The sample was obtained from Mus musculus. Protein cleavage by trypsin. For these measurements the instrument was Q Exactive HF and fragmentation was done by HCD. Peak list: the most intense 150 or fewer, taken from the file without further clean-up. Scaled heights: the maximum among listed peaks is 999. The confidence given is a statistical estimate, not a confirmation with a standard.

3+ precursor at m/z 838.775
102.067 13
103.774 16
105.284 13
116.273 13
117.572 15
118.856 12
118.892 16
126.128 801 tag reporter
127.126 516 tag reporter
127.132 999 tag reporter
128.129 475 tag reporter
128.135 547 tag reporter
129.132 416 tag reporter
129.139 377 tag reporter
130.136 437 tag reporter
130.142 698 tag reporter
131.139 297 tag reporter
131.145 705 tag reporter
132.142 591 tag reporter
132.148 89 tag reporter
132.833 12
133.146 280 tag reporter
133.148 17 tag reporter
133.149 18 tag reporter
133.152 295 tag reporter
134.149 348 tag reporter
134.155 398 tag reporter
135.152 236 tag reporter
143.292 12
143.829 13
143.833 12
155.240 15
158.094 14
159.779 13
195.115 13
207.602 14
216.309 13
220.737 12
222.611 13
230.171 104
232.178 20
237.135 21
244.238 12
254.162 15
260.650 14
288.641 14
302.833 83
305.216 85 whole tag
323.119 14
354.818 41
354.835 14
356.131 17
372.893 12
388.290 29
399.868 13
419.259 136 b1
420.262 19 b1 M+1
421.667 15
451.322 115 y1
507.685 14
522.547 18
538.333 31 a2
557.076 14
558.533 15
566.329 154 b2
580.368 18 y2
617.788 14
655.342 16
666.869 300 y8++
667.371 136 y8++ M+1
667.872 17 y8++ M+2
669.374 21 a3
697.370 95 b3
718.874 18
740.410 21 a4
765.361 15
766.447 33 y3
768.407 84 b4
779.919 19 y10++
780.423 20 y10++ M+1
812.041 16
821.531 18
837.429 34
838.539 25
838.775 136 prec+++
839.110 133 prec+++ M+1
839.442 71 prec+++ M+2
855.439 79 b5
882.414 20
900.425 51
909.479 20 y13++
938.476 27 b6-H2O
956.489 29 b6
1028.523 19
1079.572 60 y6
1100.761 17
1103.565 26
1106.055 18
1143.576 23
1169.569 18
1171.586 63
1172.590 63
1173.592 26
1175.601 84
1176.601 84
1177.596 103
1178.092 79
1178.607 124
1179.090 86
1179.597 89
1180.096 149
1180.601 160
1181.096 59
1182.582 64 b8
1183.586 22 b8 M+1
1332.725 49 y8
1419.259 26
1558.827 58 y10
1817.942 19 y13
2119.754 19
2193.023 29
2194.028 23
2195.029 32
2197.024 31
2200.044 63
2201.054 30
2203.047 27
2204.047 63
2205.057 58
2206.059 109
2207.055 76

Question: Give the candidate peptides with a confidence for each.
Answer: (+304.21)-NFMASTPEPRPSEWEK(+304.21)
Estimated probability: 99%
Other contenders: none

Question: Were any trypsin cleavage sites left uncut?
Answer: No.

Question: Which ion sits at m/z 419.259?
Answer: Ion b1 is the peak at m/z 419.259: the first residue (N), charge 1+.

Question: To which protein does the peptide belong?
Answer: Band 4.1-like protein 2 (Epb41l2, O70318), residues 637 to 652.